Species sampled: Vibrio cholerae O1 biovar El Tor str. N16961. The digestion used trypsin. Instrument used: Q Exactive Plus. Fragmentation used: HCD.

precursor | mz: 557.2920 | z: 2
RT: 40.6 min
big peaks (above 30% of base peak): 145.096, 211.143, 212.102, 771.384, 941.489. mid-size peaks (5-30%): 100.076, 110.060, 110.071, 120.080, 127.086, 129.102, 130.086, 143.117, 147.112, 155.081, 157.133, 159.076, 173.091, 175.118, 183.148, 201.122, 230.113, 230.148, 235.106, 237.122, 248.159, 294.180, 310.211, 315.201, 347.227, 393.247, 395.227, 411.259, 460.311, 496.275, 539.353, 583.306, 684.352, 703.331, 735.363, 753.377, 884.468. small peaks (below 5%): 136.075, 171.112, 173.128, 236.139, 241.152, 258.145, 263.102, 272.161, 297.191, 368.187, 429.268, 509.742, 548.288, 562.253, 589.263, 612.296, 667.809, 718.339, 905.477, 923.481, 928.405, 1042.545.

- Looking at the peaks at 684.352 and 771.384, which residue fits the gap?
  The match is serine (S): gap 87.032, residue mass 87.032.

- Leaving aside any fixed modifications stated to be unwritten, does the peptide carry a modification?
  None.

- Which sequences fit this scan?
  ATGLSTSTTFK - confident

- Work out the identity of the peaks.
  120.080: F immonium
129.102: y1-H2O
130.086: y1-NH3
143.117: int GL-CO
145.096: a2
147.112: y1
155.081: b2-H2O
159.076: int TG
171.112: int GL
173.091: b2
173.128: int LS-CO
201.122: int LS
212.102: b3-H2O
230.113: b3
258.145: int GLS
272.161: int TGL
294.180: y2
395.227: y3
496.275: y4
548.288: precursor-H2O(2+)
583.306: y5
684.352: y6
753.377: y7-H2O
771.384: y7
884.468: y8
923.481: y9-H2O
941.489: y9
1042.545: y10

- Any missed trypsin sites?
  No missed cleavages.

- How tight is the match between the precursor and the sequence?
  The error is -1.7 ppm relative to the theoretical m/z of 557.2930.

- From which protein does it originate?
  Transcriptional regulator, LuxR family (VC_A1078, Q9KKM5), residues 209 to 219.

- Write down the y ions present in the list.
  y1, y2, y3, y4, y5, y6, y7, y8, y9 and y10.